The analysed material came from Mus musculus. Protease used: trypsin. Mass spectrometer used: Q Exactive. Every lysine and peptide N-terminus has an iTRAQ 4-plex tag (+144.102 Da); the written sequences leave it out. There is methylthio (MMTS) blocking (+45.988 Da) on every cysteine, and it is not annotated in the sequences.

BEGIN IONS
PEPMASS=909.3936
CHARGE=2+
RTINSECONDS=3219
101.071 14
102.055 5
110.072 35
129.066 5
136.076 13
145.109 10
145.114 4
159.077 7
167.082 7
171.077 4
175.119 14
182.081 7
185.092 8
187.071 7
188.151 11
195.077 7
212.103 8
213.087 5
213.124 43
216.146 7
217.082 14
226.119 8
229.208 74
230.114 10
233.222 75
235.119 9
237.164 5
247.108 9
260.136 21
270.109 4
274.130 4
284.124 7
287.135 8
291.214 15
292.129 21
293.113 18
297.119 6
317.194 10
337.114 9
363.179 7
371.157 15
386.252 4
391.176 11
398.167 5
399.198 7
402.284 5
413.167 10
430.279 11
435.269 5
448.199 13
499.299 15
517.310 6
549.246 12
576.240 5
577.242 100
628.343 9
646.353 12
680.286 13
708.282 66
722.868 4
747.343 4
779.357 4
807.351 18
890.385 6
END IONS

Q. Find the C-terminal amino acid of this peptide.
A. It is tyrosine (Y).

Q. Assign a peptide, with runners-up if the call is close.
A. DMGEMVTQGQTDAQY (firm, 99%)

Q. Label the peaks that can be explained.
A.
mz,ion
577.242,b4
708.282,b5
292.129,y2-H2O
260.136,b1
807.351,b6
293.113,y2-NH3
101.071,imm. Q
448.199,b3
136.076,imm. Y
680.286,a5
549.246,a4
391.176,b2
145.109,whole tag
287.135,int TQG
182.081,y1
363.179,a2
890.385,b7-H2O
102.055,imm. E
779.357,a6

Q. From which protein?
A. Spectrin beta chain, non-erythrocytic 1 (Sptbn1, Q62261), residues 1123 to 1137.

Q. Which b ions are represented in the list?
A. b1, b2, b3, b4, b5 and b6.

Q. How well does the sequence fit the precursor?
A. Expected m/z 909.3938; deviation -0.2 ppm.